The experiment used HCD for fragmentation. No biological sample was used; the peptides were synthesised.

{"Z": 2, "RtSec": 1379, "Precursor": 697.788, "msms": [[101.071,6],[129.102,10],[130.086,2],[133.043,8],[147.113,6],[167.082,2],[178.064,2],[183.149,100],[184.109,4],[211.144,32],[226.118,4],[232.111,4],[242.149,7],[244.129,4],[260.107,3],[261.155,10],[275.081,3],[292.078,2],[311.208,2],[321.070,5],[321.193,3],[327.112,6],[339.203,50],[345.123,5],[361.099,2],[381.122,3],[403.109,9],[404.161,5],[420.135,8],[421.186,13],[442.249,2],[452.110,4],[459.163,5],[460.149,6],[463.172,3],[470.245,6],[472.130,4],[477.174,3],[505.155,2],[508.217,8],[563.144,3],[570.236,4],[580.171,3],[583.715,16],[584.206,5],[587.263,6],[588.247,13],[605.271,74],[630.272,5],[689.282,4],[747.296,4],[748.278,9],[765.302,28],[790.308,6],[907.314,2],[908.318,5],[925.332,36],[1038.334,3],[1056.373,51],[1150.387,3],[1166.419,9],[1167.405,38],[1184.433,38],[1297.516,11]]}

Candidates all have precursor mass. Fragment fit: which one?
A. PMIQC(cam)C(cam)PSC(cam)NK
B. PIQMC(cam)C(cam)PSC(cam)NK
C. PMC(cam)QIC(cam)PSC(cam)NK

B - PIQMC(cam)C(cam)PSC(cam)NK. Matching b and y ions: 12 for A, 16 for B and 9 for C.

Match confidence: 99%
Interpreted peaks: 147.113 is y1 +K, 261.155 is y2 +N, 421.186 is y3 +C(cam), 508.217 is y4 +S, 605.271 is y5 +P, 765.302 is y6 +C(cam), 925.332 is y7 +C(cam), 463.172 is y7(2+), 1056.373 is y8 +M, 1184.433 is y9 +Q, 1297.516 is y10 +I, 211.144 is b2 +PI, 339.203 is b3 +Q, 470.245 is b4 +M, 630.272 is b5 +C(cam), 790.308 is b6 +C(cam), 129.102 is y1-H2O, 130.086 is y1-NH3, 244.129 is y2-NH3, 404.161 is y3-NH3, 587.263 is y5-H2O, 588.247 is y5-NH3, 747.296 is y6-H2O, 748.278 is y6-NH3, 907.314 is y7-H2O, 1166.419 is y9-H2O, 1167.405 is y9-NH3, 583.715 is y9-H2O(2+), 584.206 is y9-NH3(2+), 321.193 is b3-H2O, 183.149 is a2, 311.208 is a3, 442.249 is a4, 232.111 is internal QM-CO, 242.149 is internal IQ, 260.107 is internal QM, 275.081 is internal C(cam)N, 292.078 is internal MC(cam), 321.070 is internal C(cam)C(cam), 327.112 is internal C(cam)PS-H2O, 345.123 is internal C(cam)PS, 420.135 is internal QMC(cam), 452.110 is internal MC(cam)C(cam), 459.163 is internal PSC(cam)N, 505.155 is internal C(cam)C(cam)PS, 580.171 is internal QMC(cam)C(cam), 101.071 is imm Q, 133.043 is imm C(cam)